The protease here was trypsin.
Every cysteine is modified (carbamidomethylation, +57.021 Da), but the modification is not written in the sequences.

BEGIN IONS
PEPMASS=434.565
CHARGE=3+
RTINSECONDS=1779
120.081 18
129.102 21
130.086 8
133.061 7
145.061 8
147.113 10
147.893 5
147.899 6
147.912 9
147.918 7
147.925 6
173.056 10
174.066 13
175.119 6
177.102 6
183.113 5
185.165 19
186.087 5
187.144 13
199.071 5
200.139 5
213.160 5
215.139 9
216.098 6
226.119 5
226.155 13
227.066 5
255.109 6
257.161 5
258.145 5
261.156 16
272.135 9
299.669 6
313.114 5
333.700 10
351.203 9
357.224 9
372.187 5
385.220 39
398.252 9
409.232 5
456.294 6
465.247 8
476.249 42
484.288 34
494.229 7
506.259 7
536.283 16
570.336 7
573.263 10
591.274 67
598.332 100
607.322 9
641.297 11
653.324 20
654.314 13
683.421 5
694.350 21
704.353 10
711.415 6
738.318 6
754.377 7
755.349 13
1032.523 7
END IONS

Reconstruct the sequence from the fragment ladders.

Taking the precursor at m/z 434.565 with its charge of 3+, we get a neutral mass of 1300.673 Da.

We read the y series from the C-terminus, starting from water plus a proton (19.018):
y1 147.113: +128.095 = K
y2 261.156: +114.043 = N
y4 476.249: +215.093 = a gap that may be N + T, or Q + S (this step gives no order)
y5 591.274: +115.025 = D
y6 704.353: +113.079 = L/I
The last y ion falls 597.33 short of MH+, which corresponds to a stretch that the mass alone does not identify

b ladder from the N-terminus, baseline proton = 1.007:
b2 272.135: +271.128 = a gap that may be D + R (this step gives no order)
b3 385.220: +113.085 = L/I
b4 484.288: +99.068 = V
b5 598.332: +114.044 = N
b6 711.415: +113.083 = L/I

Combined: [gap 271.128]LVNLD[gap 215.093]NK. These steps give only the mass of each gap. L = Leu or Ile.

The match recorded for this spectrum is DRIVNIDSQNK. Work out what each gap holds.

The gap of 271.128 is DR, calculated 271.128.
The gap of 215.093 is SQ, calculated 215.091.
The whole peptide comes to 1300.674 Da, against 1300.673 measured.

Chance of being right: 0.99
What each peak is:
- 147.113: y1 +K
- 261.156: y2 +N
- 476.249: y4 +SQ
- 591.274: y5 +D
- 704.353: y6 +I
- 272.135: b2 +DR
- 385.220: b3 +I
- 484.288: b4 +V
- 598.332: b5 +N
- 299.669: b5++
- 711.415: b6 +I
- 129.102: y1-H2O
- 130.086: y1-NH3
- 372.187: y3-NH3
- 573.263: y5-H2O
- 255.109: b2-NH3
- 357.224: a3
- 456.294: a4
- 570.336: a5
- 683.421: a6
- 185.165: int. IV-CO
- 213.160: int. IV
- 216.098: int. SQ